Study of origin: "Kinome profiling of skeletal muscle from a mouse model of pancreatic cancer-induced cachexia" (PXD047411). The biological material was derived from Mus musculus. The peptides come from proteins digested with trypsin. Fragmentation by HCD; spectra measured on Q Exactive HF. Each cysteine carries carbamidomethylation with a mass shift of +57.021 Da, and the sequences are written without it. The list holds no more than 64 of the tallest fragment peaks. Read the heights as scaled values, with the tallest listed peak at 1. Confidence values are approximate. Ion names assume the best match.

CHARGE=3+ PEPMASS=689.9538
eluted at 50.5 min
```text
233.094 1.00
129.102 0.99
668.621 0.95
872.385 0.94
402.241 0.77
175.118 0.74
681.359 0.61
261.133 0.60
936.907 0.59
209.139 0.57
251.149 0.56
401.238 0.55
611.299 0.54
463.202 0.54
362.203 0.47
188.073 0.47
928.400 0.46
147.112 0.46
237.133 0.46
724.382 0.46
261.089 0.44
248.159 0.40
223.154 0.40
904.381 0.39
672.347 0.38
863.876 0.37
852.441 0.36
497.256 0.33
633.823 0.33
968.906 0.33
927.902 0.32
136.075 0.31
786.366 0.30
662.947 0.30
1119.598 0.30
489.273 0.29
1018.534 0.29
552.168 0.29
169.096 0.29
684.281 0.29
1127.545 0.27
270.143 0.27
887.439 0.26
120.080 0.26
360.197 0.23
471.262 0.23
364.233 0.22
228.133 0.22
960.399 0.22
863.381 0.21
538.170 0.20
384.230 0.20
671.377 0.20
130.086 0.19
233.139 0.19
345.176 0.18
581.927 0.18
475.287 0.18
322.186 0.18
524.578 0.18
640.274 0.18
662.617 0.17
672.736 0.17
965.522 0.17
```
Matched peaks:
y1 +R 175.118
y3 +AN 360.197
y4 +H 497.256
y5 +N 611.299
y6 +L 724.382
y7 +Q 852.441
y8 +I 965.522
y10 2+ +M[Oxidation]E[Cation:Ca] 640.274
y15 2+ 904.381
y16 2+ +E 968.906
b2 +ME 261.089
y15-CH4SO 2+ 872.385
y16-CH4SO 2+ 936.907
y16-NH3 2+ 960.399
a2 233.094
p-CH4SO 3+ 668.621
p-NH3 3+ 684.281
Best match: MEGDLNEM[Oxidation]EIQLNHANR + a calcium ion in place of two protons (+37.947 Da) (site open)
How sure: 90%
Observed mass: 2066.840 Da